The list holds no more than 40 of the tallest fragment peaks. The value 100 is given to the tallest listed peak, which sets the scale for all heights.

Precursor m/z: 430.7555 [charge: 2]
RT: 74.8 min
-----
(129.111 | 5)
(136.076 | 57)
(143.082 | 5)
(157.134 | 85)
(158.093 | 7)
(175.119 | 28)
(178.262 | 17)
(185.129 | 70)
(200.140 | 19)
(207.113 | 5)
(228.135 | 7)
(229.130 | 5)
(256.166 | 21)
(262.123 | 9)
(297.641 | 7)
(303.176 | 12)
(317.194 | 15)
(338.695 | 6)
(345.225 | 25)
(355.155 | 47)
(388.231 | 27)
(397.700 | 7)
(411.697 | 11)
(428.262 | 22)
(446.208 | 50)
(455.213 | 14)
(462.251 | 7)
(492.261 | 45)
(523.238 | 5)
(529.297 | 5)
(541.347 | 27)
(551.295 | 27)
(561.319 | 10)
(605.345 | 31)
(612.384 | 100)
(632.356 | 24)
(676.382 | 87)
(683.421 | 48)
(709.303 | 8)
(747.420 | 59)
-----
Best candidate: LAALM[Oxidation]GIR
Posterior probability: 0.99
Lower-ranked matches: -
Modifications: oxidation on M5 | Molecular formula: C37H69N11O10S | Theoretical neutral mass: 859.4950 Da | Precursor mass error: +1.7 ppm | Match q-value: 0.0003 | Protein match: Transketolase (tkt, Q2K4I5) | Species: Rhizobium etli | Observed mass: 859.496 Da | Stretches of unproven order: G6-I7
Fragment assignments: y6-CH4SO 612.384, y6 676.382, a2 157.134, b2 185.129, y7 747.420, y7-CH4SO 683.421, y4 492.261, y5 605.345, y1 175.119, y5-CH4SO 541.347, y3 345.225, y4-CH4SO 428.262, b3 256.166, y5²⁺ 303.176, y1-NH3 158.093, y6²⁺ 338.695, int. AA 143.082
Likely interfering peptide: RGDGHADLSYVYAAAR [z=4] - y3 317.194, y4 388.231, b5 523.238, y5 551.295, b7 709.303

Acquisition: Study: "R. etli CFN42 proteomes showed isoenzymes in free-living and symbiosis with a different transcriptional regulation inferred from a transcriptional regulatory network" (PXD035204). Sample species: Rhizobium etli CFN 42. Sample details: strain: CFN42; material: free-living cells; setting: free-living culture; time: 6 h growth; medium: minimal medium with ammonium chloride and succinate. Cleaved with trypsin. The measurements used LTQ as the mass spectrometer and HCD for fragmentation.